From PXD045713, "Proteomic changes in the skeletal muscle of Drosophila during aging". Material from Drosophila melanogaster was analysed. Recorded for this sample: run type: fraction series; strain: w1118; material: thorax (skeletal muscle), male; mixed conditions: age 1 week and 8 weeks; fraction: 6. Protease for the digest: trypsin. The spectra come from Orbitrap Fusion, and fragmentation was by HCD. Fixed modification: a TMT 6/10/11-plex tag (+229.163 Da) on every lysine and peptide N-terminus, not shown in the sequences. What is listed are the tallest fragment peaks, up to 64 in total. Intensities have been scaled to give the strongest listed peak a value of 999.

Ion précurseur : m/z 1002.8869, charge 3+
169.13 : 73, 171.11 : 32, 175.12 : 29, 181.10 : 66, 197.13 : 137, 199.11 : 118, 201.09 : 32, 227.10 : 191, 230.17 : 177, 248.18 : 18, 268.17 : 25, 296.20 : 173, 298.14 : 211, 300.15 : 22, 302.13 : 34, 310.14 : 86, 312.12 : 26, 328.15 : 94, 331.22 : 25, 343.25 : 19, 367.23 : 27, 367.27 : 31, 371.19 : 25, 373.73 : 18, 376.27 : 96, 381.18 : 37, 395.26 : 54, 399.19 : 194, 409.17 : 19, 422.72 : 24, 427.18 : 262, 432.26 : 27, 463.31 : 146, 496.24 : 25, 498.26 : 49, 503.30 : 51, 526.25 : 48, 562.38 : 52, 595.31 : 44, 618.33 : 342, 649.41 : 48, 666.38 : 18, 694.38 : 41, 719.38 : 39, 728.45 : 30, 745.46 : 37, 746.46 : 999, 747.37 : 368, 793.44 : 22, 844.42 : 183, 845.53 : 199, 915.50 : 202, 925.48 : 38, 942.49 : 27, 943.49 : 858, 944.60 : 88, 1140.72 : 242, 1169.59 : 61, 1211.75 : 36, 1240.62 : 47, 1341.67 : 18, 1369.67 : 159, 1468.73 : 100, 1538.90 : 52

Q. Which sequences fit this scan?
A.
1. TTADEPVPEAEVPTEAPVVVPSVSK 90%

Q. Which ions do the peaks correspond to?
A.
- 169.13: int PV-CO
- 171.11: int PT-CO
- 181.10: int PT-H2O
- 197.13: int PV
- 199.11: int PT
- 201.09: int EA
- 227.10: int EP
- 230.17: cleaved tag
- 268.17: int APV
- 296.20: int PVV
- 298.14: int PEA
- 300.15: int AEV
- 302.13: int TEA
- 310.14: int PTE-H2O
- 328.15: int PTE
- 331.22: b1
- 367.23: int APVV
- 371.19: int PSVS
- 373.73: y5++
- 376.27: y1
- 395.26: int PVVV
- 399.19: int PTEA
- 427.18: int PEAE
- 432.26: b2
- 463.31: y2
- 496.24: int PTEAP
- 503.30: b3
- 526.25: int PEAEV
- 562.38: y3
- 595.31: int PTEAPV
- 618.33: b4
- 649.41: y4
- 719.38: a5
- 728.45: y5-H2O
- 746.46: y5
- 747.37: b5
- 844.42: b6
- 845.53: y6
- 915.50: a7
- 925.48: b7-H2O
- 943.49: b7
- 944.60: y7
- 1140.72: y9
- 1169.59: b9
- 1211.75: y10
- 1240.62: b10
- 1341.67: a11
- 1369.67: b11
- 1468.73: b12
- 1538.90: y13

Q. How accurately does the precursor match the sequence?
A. The calculated m/z equals 1002.8811; accordingly, the error equals +5.8 ppm.